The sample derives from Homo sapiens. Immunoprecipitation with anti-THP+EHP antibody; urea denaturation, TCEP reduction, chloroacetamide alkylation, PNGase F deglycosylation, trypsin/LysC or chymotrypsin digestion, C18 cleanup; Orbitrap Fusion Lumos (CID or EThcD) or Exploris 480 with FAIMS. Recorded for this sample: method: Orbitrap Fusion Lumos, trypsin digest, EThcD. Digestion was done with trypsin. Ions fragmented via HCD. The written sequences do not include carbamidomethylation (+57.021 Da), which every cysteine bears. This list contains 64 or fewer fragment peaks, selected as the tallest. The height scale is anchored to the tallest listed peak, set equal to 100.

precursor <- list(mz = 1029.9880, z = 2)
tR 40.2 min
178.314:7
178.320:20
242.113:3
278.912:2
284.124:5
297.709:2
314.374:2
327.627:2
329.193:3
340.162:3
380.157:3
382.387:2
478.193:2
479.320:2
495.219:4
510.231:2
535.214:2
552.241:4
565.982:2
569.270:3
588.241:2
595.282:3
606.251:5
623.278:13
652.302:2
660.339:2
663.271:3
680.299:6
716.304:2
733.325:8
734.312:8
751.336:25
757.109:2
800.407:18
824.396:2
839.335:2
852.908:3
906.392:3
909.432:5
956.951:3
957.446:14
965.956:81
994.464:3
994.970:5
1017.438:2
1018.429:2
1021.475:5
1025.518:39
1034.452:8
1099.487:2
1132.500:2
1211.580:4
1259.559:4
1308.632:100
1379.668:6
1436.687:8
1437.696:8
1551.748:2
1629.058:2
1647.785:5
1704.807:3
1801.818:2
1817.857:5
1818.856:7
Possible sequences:
#1 AGP(ox)P(ox)GPNGAPGEPQPCLTGPR, 90%
Mods: oxidation on P3 and oxidation on P4; Calculated mass: 2057.9589 Da; Precursor error: +1.2 ppm; Matched intensity: 85%; Protein: Ficolin-2 (FCN2, Q15485); Order not fixed by the main ion series: P6-N7, G11-E12, P13-Q14, P15-T18, G19-R21
Explained peaks:
mz,ion
242.113,b3
284.124,internal GP(ox)P(ox)
329.193,y3
340.162,internal PNGA
495.219,internal P(ox)P(ox)GPN
510.231,internal P(ox)GPNGA
552.241,internal P(ox)P(ox)GPNG
569.270,y10-NH3++
595.282,a7
606.251,b7-NH3
623.278,b7
652.302,a8
663.271,b8-NH3
680.299,b8
733.325,b9-H2O
734.312,b9-NH3
751.336,b9
800.407,y7
824.396,y16++
852.908,y17++
909.432,y18++
956.951,y19-H2O++
957.446,y19-NH3++
965.956,y19++
994.464,y20++
994.970,y20++ 13C
1021.475,precursor-NH3++
1025.518,y9
1034.452,b12
1211.580,y11
1259.559,b14
1308.632,y12
1379.668,y13
1436.687,y14
1437.696,y14 13C
1647.785,y16
1704.807,y17
1817.857,y18
1818.856,y18 13C